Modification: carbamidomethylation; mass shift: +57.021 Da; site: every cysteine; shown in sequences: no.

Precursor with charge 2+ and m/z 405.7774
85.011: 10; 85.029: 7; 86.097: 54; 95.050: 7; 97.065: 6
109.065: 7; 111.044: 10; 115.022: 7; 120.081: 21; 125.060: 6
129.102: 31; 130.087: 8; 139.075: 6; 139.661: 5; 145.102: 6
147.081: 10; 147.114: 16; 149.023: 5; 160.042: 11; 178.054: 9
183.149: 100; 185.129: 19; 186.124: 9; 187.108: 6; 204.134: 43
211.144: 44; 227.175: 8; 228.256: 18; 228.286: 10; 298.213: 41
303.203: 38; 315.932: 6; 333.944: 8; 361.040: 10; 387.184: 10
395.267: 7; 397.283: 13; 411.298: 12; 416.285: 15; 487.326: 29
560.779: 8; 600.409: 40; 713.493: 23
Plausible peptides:
  PLIALVGK [99%]
Calculated monoisotopic mass: 809.5375 Da
Precursor error: +3.4 ppm
Share of listed intensity explained: 73%
Cleavages seen: 7 of 7
Observed mass: 809.540 Da
Peptide ends: one end was not made by the enzyme
Fragment assignments: y(1) 147.114, y(2) 204.134, y(3) 303.203, y(4) 416.285, y(5) 487.326, y(6) 600.409, y(7) 713.493, b(2) 211.144, b(4) 395.267, y(1)-H2O 129.102, y(1)-NH3 130.087, y(2)-H2O 186.124, y(2)-NH3 187.108, a(2) 183.149, internal-IA 185.129, internal-LI 227.175, internal-LIA 298.213, internal-IALV 397.283, internal-LIAL 411.298, imm L/I 86.097

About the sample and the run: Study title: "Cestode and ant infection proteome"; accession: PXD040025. The analysed material came from Temnothorax nylanderi. Proteins were subjected to digestion with trypsin. MS2 spectra: HCD, acquired on Q Exactive HF.